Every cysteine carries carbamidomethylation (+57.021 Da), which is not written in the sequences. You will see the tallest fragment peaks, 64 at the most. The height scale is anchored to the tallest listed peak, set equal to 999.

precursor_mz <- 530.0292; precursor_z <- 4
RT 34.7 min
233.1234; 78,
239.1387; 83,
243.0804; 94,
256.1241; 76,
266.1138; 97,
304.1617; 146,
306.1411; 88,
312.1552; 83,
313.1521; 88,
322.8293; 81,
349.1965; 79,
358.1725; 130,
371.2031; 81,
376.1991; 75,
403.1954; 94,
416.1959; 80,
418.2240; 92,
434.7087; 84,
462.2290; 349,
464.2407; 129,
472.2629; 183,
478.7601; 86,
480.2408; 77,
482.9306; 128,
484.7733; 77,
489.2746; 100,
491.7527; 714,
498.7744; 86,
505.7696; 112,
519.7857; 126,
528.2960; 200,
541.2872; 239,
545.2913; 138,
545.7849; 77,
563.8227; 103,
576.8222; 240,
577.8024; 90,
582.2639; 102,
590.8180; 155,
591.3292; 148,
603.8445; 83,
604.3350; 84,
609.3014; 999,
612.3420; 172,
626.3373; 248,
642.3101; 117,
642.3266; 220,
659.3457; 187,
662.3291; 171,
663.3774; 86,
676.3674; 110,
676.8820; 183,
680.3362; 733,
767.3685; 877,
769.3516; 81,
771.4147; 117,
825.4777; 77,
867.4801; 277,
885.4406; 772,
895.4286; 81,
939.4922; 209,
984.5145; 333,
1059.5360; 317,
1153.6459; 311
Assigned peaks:
  304.1617 y2
  312.1552 DVP internal
  313.1521 b5-NH3++
  358.1725 y3-NH3
  434.7087 b7-NH3++
  462.2290 y4
  541.2872 b9++
  590.8180 b10++
  609.3014 y5
  626.3373 b11++
  642.3266 b5
  662.3291 y6-H2O
  680.3362 y6
  767.3685 y7
  885.4406 b7
  984.5145 b8
First choice: REENLKDVPVAVSAFSAER
ID confidence: secure
Modifications: none
Molecular formula: C91H149N27O31
Monoisotopic mass: 2116.0913 Da
Explained intensity: 46%
Bonds covered: 11 of 18
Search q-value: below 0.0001
Organism: Caulobacter vibrioides
Neutral mass: 2116.088 Da
Residues whose order the peaks leave open: R1-L5, K6-D7, S16-A17, E18-R19

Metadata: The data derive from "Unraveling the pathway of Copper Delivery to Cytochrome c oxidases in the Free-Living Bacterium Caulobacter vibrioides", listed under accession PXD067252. The sample is from Caulobacter vibrioides NA1000. Enzyme: trypsin. Spectra were acquired on timsTOF Pro.